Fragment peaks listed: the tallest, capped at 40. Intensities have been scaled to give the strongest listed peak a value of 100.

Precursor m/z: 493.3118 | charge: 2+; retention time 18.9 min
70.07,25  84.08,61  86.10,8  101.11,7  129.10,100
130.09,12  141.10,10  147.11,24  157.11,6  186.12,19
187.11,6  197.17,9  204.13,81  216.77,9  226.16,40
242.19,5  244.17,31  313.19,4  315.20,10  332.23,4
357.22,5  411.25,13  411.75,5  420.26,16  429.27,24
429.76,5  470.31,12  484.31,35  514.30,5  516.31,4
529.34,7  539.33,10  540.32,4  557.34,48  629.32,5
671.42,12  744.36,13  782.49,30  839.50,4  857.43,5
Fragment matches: {"70.07": "immonium P", "84.08": "immonium K-NH3", "86.10": "immonium L/I", "101.11": "immonium K", "129.10": "y1-H2O+", "130.09": "y1-NH3+", "147.11": "y1+", "186.12": "y2-H2O+", "187.11": "y2-NH3+", "204.13": "y2+", "226.16": "internal PK", "313.19": "internal SPK", "315.20": "y6++", "332.23": "y3+", "411.25": "b8-H2O++", "411.75": "b8-NH3++", "420.26": "b8++", "470.31": "b4+", "484.31": "parent-H2O++", "516.31": "y5+", "529.34": "a5+", "539.33": "b5-H2O+", "540.32": "b5-NH3+", "557.34": "b5+", "782.49": "b7+"}
Sequence: RSLLSPKGK
Reliability: 0.99
PTMs: none; Chemical formula: C43H80N14O12; Calculated mass: 984.6080 Da; Precursor error: +1.0 ppm; Intensity explained: 80%; Cleavages seen: 6 of 8; Taxon: Mus musculus; Precursor neutral mass: 984.609 Da

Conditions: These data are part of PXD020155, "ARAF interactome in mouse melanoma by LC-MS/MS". The material is from Mus musculus. Sample conditions: strain: NRAS-mutated mouse melanoma cells; material: cultured melanoma cells; medium: HAM F-12 with 10% fetal bovine serum; extract: anti-ARAF immunoprecipitation, on-bead tryptic digest. The proteins underwent trypsin digestion. Spectra from Q Exactive HF-X, fragmentation method HCD.